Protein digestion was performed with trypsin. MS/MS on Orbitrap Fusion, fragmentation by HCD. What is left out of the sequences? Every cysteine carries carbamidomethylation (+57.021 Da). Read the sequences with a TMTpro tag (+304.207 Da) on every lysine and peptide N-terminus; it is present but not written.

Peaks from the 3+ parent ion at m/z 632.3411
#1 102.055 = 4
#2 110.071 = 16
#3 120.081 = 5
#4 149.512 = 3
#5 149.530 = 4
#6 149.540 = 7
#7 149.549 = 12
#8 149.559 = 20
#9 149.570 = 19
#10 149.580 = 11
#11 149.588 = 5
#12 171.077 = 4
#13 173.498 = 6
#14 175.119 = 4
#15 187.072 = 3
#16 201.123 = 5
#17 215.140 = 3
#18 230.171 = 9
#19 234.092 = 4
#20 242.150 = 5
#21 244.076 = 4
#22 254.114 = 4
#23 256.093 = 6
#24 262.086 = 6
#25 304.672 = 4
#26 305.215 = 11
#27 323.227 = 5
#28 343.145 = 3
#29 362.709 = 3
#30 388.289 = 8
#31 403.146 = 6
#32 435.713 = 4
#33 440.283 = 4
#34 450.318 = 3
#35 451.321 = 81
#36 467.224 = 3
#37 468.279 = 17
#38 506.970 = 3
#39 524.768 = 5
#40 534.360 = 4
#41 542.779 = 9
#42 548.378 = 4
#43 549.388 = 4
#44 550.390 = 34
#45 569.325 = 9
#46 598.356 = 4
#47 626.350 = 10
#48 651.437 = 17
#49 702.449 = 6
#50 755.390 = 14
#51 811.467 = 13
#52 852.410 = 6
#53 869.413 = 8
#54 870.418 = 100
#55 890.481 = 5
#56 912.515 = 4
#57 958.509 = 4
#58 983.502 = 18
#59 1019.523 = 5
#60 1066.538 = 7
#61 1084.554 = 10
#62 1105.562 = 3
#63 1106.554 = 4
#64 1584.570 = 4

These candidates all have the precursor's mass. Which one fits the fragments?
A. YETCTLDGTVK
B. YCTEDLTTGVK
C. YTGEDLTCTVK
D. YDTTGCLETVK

Answer: C
Matched b and y ion counts: 4 for A, 3 for B, 12 for C and 4 for D.

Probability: 99%
Annotation: {"immonium E": 102.055, "int(GE)": 187.072, "int(TV)": 201.123, "int(LT)": 215.140, "int(TC-CO)": 234.092, "int(TC-H2O)": 244.076, "int(TC)": 262.086, "whole tag": 305.215, "int(TGED)": 403.146, "a1": 440.283, "y1": 451.321, "b1": 468.279, "y2": 550.390, "b2": 569.325, "a3": 598.356, "b3": 626.350, "y3": 651.437, "b4": 755.390, "y4": 811.467, "b5-H2O": 852.410, "b5": 870.418, "y5": 912.515, "b6": 983.502, "b7-H2O": 1066.538, "b7": 1084.554}